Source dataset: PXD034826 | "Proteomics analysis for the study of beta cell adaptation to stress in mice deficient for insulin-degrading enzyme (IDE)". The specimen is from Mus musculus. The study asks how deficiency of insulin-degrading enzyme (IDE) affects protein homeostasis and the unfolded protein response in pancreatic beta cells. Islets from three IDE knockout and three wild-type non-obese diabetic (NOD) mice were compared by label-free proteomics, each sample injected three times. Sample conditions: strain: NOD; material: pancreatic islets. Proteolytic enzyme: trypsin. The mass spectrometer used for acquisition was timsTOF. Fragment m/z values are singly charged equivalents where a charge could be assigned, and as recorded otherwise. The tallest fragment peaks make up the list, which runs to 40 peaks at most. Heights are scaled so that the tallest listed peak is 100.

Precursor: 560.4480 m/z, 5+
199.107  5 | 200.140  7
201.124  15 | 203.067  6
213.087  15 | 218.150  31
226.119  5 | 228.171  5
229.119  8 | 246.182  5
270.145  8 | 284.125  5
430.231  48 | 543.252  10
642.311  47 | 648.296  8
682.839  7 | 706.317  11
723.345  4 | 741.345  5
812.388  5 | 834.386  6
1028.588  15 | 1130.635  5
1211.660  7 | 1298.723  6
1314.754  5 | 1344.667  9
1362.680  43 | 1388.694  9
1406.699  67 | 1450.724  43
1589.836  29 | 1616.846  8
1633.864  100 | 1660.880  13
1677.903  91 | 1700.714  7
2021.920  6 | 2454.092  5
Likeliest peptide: IDDPTDSKPEDWDKPEHIPDPDAK, carrying a calcium ion in place of two protons (+37.947 Da) at an undetermined site (0.40) / none of these (0.60)
Precursor neutral mass: 2797.204 Da
Ion assignments:
y2	218.150
y4	430.231
y6	642.311
y14	1700.714
b2	229.119
y2-H2O	200.140
a2	201.124
PDA internal	284.125